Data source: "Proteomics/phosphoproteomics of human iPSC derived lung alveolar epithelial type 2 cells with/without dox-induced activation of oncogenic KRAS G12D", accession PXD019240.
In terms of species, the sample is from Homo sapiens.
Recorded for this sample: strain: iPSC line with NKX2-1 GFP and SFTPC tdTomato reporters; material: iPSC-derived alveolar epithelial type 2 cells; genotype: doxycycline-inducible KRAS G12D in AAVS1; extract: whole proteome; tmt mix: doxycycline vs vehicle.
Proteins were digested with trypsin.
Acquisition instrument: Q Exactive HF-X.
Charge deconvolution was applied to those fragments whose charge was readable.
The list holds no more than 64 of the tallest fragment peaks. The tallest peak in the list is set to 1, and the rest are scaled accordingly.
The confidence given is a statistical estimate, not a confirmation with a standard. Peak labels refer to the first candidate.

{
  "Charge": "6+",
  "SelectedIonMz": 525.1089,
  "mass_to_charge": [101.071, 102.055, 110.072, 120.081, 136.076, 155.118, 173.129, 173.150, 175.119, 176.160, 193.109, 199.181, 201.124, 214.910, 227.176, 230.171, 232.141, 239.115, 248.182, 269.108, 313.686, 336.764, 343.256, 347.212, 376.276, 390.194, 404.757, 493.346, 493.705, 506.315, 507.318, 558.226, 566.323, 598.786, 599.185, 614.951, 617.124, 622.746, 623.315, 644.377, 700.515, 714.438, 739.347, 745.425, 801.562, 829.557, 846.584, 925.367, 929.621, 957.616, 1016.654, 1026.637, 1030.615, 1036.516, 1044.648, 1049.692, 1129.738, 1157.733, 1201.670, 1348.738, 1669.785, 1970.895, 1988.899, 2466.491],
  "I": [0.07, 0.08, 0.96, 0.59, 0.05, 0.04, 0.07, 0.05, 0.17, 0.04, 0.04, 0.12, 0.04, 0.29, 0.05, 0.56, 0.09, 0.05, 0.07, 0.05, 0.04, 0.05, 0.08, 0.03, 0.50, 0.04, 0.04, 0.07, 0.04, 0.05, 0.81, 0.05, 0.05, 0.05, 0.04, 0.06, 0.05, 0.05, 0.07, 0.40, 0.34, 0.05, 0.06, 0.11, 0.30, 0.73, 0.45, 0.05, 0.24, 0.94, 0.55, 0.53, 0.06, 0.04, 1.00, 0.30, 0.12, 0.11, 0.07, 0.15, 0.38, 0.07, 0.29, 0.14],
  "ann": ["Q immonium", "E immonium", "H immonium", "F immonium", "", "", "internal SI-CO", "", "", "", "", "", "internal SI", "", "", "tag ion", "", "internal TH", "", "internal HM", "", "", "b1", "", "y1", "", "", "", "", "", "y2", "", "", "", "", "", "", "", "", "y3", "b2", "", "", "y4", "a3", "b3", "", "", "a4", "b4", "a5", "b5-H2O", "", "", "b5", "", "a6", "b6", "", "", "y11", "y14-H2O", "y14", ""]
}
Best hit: [TMT6plex]-LK[TMT6plex]EQSIFGDHRDEEEETHMK[TMT6plex] [very high]
Intensity explained: 76%
Bonds covered: 11 of 19
Organism: Homo sapiens
Neutral mass: 3144.610 Da